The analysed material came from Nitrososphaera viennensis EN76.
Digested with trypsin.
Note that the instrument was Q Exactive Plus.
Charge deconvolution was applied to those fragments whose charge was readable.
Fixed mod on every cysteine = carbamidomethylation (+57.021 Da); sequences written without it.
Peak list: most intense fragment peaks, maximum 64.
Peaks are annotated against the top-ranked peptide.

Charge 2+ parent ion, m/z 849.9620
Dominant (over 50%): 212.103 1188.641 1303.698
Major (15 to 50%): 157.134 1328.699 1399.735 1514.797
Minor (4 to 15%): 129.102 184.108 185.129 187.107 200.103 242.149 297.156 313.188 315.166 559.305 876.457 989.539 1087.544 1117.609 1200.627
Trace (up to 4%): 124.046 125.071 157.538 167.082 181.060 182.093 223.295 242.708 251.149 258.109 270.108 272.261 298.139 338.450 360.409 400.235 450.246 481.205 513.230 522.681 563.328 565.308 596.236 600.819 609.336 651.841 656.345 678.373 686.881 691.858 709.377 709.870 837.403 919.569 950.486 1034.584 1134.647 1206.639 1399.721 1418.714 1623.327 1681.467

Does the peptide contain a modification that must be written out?
No modification to report.

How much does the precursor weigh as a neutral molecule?
The calculation (m/z − 1.00728) × 2 returns 1697.909 Da.

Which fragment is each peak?
187.107 (y2) | 315.166 (y3) | 565.308 (y5) | 919.569 (y8) | 1034.584 (y9) | 1206.639 (y11) | 1303.698 (y12) | 709.377 (y13²⁺) | 1514.797 (y14) | 185.129 (b2) | 297.156 (y3-H2O) | 298.139 (y3-NH3) | 1188.641 (y11-H2O) | 1399.735 (y13-H2O) | 559.305 (b11-NH3²⁺) | 157.134 (a2) | 184.108 (int. PN-CO) | 200.103 (int. QA) | 212.103 (int. PN) | 242.149 (int. IQ) | 251.149 (int. LH) | 270.108 (int. PGD) | 313.188 (int. IQA) | 450.246 (int. HIQA) | 481.205 (int. PNPGD) | 513.230 (int. PGDDK)

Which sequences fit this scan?
AIPNPGDDKILHIQAP 0.99

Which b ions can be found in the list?
b2.